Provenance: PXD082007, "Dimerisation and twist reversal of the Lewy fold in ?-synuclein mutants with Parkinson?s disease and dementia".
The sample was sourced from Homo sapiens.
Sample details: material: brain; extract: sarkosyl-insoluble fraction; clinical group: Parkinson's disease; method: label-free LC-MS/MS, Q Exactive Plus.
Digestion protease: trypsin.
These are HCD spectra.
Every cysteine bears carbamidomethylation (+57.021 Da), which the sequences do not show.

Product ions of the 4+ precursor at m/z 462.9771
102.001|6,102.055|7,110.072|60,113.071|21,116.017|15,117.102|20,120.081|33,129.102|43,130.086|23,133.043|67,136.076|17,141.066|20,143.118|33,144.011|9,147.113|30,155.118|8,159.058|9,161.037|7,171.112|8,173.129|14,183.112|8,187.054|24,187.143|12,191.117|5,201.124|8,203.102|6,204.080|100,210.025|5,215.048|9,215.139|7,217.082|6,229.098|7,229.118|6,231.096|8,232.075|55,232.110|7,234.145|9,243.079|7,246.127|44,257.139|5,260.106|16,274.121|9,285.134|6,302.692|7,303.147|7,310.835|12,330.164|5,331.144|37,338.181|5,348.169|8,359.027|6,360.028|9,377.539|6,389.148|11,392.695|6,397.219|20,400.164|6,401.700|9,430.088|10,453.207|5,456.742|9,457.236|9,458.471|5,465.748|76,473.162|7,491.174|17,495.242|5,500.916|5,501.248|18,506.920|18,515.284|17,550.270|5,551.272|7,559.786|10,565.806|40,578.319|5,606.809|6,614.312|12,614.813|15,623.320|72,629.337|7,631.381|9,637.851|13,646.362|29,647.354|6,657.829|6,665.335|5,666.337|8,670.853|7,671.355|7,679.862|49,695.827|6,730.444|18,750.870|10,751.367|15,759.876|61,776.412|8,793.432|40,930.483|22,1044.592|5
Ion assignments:
- 147.113: y1 +K
- 234.145: y2 +S
- 646.362: y6
- 793.432: y7 +F
- 397.219: y7(2+)
- 930.483: y8 +H
- 465.748: y8(2+)
- 310.835: y8(3+)
- 515.284: y9(2+) +V
- 565.806: y10(2+) +T
- 377.539: y10(3+)
- 623.320: y11(2+) +D
- 679.862: y12(2+) +L
- 759.876: y13(2+) +C
- 506.920: y13(3+)
- 232.075: b2 +CA
- 331.144: b3 +V
- 491.174: b4 +C
- 129.102: y1-18
- 130.086: y1-17
- 629.337: y6-17
- 456.742: y8-18(2+)
- 457.236: y8-17(2+)
- 614.312: y11-18(2+)
- 670.853: y12-18(2+)
- 671.355: y12-17(2+)
- 750.870: y13-18(2+)
- 751.367: y13-17(2+)
- 473.162: b4-18
- 133.043: a1
- 204.080: a2
- 303.147: a3
- 458.471: precursor-18(4+)
- 143.118: int. AV-28
- 171.112: int. AV
- 173.129: int. TV-28
- 183.112: int. TV-18
- 201.124: int. TV
- 217.082: int. DT
- 229.118: int. LD
- 232.110: int. VC-28
- 246.127: int. CL-28
- 257.139: int. HF-28
- 260.106: int. VC
- 274.121: int. CL
- 285.134: int. HF
- 330.164: int. LDT
- 338.181: int. TVH
- 389.148: int. CLD
- 453.207: int. DTVH
- 110.072: immonium H
- 120.081: immonium F
- 614.813: y11-18(2+) M+1
Ranking:
  CAVCLDTVHFGRQASK: very high, 99%
Formula: C77H125N25O24S2
Bonds covered: 11 of 15
Source protein: Citron Rho-interacting kinase (CIT, O14578)
Organism: Homo sapiens
Observed mass: 1847.879 Da